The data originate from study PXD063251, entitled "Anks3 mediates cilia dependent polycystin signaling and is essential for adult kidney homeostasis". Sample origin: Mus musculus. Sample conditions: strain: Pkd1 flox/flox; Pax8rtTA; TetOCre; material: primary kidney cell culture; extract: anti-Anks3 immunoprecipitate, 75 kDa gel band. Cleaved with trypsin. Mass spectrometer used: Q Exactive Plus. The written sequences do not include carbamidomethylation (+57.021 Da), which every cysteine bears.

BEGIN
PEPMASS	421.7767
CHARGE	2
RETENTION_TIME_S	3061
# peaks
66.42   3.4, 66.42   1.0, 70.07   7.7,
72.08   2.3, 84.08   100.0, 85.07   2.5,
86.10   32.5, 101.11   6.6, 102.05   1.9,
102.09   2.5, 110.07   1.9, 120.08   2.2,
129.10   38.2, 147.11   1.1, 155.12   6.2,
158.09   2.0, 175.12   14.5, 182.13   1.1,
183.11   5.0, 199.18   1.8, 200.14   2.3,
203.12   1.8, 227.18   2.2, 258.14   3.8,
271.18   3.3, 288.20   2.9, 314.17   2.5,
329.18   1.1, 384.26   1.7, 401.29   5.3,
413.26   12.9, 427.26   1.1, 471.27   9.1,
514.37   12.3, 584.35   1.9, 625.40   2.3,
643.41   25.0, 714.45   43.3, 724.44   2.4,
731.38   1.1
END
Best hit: KAELLLR 99%
Precursor mass error: +0.4 ppm | Protein: RNA polymerase II elongation factor ELL (Ell, O08856) | Protein's organism: Mus musculus | Residues the ladder does not order: none
Ion assignments:
mz,ion
84.08,imm. K-NH3
86.10,imm. L/I
101.11,a1
102.05,imm. E
158.09,y1-NH3
175.12,y1
182.13,b2-H2O
183.11,b2-NH3
199.18,int. LL-CO
200.14,b2
227.18,int. LL
271.18,y2-NH3
288.20,y2
314.17,int. AEL
329.18,b3
384.26,y3-NH3
401.29,y3
413.26,precursor-NH3++
427.26,int. AELL
514.37,y4
625.40,y5-H2O
643.41,y5
714.45,y6